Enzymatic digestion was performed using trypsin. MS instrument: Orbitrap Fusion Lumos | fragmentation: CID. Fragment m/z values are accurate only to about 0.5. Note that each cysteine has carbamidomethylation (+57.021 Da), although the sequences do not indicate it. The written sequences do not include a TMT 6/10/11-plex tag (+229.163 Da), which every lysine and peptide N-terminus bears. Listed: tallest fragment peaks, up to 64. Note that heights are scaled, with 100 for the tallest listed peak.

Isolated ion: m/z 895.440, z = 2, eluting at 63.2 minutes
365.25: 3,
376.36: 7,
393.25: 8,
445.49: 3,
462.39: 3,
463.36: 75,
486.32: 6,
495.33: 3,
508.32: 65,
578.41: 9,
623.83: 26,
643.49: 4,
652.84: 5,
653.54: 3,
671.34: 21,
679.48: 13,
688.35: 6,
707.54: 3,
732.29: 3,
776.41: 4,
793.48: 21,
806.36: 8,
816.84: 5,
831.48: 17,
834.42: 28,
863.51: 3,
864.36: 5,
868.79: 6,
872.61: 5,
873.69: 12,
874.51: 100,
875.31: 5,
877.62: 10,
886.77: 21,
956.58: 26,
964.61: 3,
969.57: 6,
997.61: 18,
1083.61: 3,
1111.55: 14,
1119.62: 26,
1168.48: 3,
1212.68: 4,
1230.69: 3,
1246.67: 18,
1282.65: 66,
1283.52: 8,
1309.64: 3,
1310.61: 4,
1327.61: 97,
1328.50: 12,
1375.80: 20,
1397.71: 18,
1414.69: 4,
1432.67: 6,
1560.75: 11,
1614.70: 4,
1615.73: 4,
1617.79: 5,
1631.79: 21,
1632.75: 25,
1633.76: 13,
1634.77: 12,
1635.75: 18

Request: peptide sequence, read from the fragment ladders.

Precursor: m/z 895.440; charge: 2+; neutral mass: 1788.865 Da.

For the y series, read from the C-terminus and start from water plus a proton (19.018):
y1 376.36: +357.34 = K(+229.16)
y2 463.36: +87.00 = S
y3 578.41: +115.05 = D
y4 679.48: +101.07 = T
y5 793.48: +114.00 = N
y6 956.58: +163.10 = Y
y7 1119.62: +163.04 = Y
y8 1282.65: +163.03 = Y
y9 1397.71: +115.06 = D
From the final y ion to the whole peptide (MH+): 392.16 = Y with the terminal +229.16

b fragments, read from the N-terminus, starting with one proton (1.007):
b1 393.25: +392.24 = Y with the terminal +229.16
b2 508.32: +115.07 = D
b3 671.34: +163.02 = Y
b4 834.42: +163.08 = Y
b5 997.61: +163.19 = Y
b6 1111.55: +113.94 = N
b7 1212.68: +101.13 = T
b8 1327.61: +114.93 = D
b9 1414.69: +87.08 = S
How far from the last b ion to MH+ minus water? 357.17 = K(+229.16)

matched_peptide = YDYYYNTDSK; calculated_mass = 1788.861 Da.

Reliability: almost certain, 99%
Explained peaks: 376.36 is y1, 463.36 is y2, 578.41 is y3, 679.48 is y4, 793.48 is y5, 956.58 is y6, 1119.62 is y7, 1282.65 is y8, 1397.71 is y9, 393.25 is b1, 508.32 is b2, 671.34 is b3, 834.42 is b4, 997.61 is b5, 1111.55 is b6, 1212.68 is b7, 1327.61 is b8, 1414.69 is b9, 445.49 is y2-H2O, 776.41 is y5-NH3, 1309.64 is b8-H2O, 1310.61 is b8-NH3, 365.25 is a1, 643.49 is a3, 806.36 is a4, 969.57 is a5, 1083.61 is a6, 886.77 is p-H2O^2, 1283.52 is y8 13C, 1328.50 is b8 13C